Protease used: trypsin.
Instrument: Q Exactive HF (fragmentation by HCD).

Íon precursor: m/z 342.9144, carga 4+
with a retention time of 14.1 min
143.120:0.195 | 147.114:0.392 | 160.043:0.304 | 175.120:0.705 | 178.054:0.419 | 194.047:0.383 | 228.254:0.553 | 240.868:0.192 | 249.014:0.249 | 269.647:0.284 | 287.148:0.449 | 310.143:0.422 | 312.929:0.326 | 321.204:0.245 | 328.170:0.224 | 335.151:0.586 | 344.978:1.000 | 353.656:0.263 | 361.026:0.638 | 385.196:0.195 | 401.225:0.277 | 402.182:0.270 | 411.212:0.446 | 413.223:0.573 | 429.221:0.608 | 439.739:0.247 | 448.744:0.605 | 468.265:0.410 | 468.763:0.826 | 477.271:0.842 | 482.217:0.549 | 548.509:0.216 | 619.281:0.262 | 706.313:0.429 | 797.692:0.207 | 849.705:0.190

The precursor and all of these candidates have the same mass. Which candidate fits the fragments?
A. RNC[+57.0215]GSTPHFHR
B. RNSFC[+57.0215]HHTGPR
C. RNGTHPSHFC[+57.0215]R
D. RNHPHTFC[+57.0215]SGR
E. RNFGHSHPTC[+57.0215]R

Final answer: C, RNGTHPSHFC[+57.0215]R. Matched b and y fragment ions: 1 for A, 1 for B, 10 for C, 1 for D and 2 for E.

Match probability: 99%
Identified fragments: 175.120 y1; 310.143 y4^2; 328.170 b3; 335.151 y2; 353.656 y5^2; 401.225 a4; 402.182 y6^2; 411.212 b4-H2O; 429.221 b4; 482.217 y3; 619.281 y4; 706.313 y5